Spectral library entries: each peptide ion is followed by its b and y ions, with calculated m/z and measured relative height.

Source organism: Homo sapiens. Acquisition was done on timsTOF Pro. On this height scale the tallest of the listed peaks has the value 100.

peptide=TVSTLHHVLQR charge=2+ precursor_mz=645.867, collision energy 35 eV
288.155(8) [b3]
303.178(8) [y2]
389.203(12) [b4]
416.262(52) [y3]
502.287(22) [b5]
515.330(14) [y4]
639.346(29) [b6]
652.389(100) [y5]
776.405(17) [b7]
789.448(93) [y6]
875.473(9) [b8]
902.532(15) [y7]
988.557(13) [b9]
1003.580(9) [y8]
1090.612(15) [y9]
1189.680(10) [y10]

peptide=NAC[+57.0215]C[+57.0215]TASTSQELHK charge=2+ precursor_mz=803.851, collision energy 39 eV
284.172(76) [y2]
346.118(100) [b3]
397.256(44) [y3]
506.149(31) [b4]
654.357(44) [y5]
678.233(53) [b6]
741.389(44) [y6]
842.437(61) [y7]
929.469(43) [y8]
953.345(61) [b9]
1000.506(26) [y9]
1101.553(39) [y10]
1261.584(42) [y11]

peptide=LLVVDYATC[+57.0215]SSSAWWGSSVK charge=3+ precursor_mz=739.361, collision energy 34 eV
326.244(82) [b3]
420.245(59) [y4]
425.312(72) [b4]
477.267(76) [y5]
540.339(62) [b5]
663.346(100) [y6]
849.425(50) [y7]
875.487(50) [b8]
920.462(70) [y8]
1007.495(89) [y9]
1035.518(21) [b9]
1094.526(43) [y10]
1181.559(56) [y11]

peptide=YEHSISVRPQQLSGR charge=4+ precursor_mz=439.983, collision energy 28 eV
319.172(46) [y3]
430.172(27) [b3]
432.257(27) [y4]
471.267(61) [y8^2]
486.749(48) [b8^2]
520.802(50) [y9^2]
564.318(100) [y10^2]
599.304(66) [b10^2]
620.860(28) [y11^2]
664.376(63) [y12^2]
688.374(14) [y6]
785.426(13) [y7]
972.490(39) [b8]

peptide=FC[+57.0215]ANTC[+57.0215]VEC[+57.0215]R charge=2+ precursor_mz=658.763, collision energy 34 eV
335.150(53) [y2]
379.143(57) [b3]
464.192(67) [y3]
563.261(51) [y4]
723.291(100) [y5]
824.339(59) [y6]
938.382(41) [y7]
1009.419(41) [y8]
1169.450(43) [y9]

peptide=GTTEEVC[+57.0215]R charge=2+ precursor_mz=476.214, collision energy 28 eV
335.150(74) [y2]
434.218(89) [y3]
563.261(86) [y4]
692.303(100) [y5]
793.351(98) [y6]

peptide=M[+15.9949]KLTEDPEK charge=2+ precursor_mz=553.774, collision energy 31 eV
373.208(100) [y3]
617.278(62) [y5]
718.325(49) [y6]
734.339(75) [b6]
831.392(61) [b7]
831.409(59) [y7]
959.504(58) [y8]

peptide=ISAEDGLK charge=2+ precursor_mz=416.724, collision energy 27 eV
317.218(100) [y3]
432.245(97) [y4]
561.288(68) [y5]
573.251(35) [b6]
632.325(95) [y6]
719.357(73) [y7]

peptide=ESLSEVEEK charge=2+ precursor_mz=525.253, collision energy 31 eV
276.155(81) [y2]
330.166(33) [b3]
405.198(40) [y3]
504.266(48) [y4]
546.241(24) [b5]
633.309(52) [y5]
720.341(100) [y6]
833.425(66) [y7]
920.457(46) [y8]

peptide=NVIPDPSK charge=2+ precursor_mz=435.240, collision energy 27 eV
327.203(35) [b3]
331.198(100) [y3]
446.225(33) [y4]
543.277(49) [y5]
656.361(69) [y6]
755.430(32) [y7]